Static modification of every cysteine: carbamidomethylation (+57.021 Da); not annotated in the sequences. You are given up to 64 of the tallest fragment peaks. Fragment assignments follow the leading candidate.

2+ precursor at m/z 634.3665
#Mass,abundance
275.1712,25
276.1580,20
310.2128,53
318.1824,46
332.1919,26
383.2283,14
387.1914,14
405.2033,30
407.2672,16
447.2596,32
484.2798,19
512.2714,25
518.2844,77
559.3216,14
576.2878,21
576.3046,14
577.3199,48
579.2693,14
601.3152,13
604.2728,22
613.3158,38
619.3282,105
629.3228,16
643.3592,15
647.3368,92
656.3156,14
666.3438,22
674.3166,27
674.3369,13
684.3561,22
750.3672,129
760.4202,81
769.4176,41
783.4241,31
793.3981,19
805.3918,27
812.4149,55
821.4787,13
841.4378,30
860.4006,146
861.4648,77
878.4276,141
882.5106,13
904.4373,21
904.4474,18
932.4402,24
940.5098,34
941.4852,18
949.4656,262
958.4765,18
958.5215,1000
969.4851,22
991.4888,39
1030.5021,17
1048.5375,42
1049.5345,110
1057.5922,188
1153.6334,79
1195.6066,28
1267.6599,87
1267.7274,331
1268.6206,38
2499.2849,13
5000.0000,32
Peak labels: 958.5215 -> y(9), 1267.7274 -> p, 1057.5922 -> y(10), 647.3368 -> y(6), 760.4202 -> y(7), 861.4648 -> y(8), 310.2128 -> b(3), 613.3158 -> internal PTLAET, 940.5098 -> y(9)-H2O, 447.2596 -> y(4), 512.2714 -> internal PTLAE, 275.1712 -> y(2), 941.4852 -> y(9)-NH3, 407.2672 -> b(4), 629.3228 -> y(6)-H2O, 576.3046 -> y(5), 383.2283 -> internal PTLA, 821.4787 -> b(8)
Assignment: LPVPTLAETAQK
Probability: 0.99
Formula: C57H98N14O18
Theoretical neutral mass: 1266.7184 Da
Error: +0.1 ppm
Source protein: Choline/carnitine acyltransferase domain-containing protein (EDS130_LOCUS11981, A0A814CJB3)
Neutral mass: 1266.718 Da
Stretches of unproven order: L1-P2, T9-A10, Q11-K12

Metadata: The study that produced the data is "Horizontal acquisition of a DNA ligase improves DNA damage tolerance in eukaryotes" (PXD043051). This sample is of Adineta vaga origin. Recorded for this sample: material: whole animal soluble protein extract. For digestion, trypsin was used. Acquired on timsTOF Pro.